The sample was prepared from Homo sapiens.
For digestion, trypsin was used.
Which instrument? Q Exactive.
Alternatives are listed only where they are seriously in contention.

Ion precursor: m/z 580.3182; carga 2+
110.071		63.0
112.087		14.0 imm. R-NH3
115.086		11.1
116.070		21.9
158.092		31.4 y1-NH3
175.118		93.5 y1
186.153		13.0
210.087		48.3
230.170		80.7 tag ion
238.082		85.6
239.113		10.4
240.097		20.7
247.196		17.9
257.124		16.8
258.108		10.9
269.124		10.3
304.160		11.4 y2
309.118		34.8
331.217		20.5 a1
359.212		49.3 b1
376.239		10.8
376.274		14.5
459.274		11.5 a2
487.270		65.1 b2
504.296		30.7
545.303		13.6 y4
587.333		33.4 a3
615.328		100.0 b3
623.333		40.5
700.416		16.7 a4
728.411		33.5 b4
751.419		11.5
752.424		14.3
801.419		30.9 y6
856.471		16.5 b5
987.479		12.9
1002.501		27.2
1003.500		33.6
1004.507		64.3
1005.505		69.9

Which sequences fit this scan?
(+229.16)-EQQLQER (98%)

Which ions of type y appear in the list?
y1, y2, y4 and y6.

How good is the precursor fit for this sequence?
Computed m/z 580.3171, giving +1.9 ppm error.

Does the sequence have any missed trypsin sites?
Missed cleavages: none.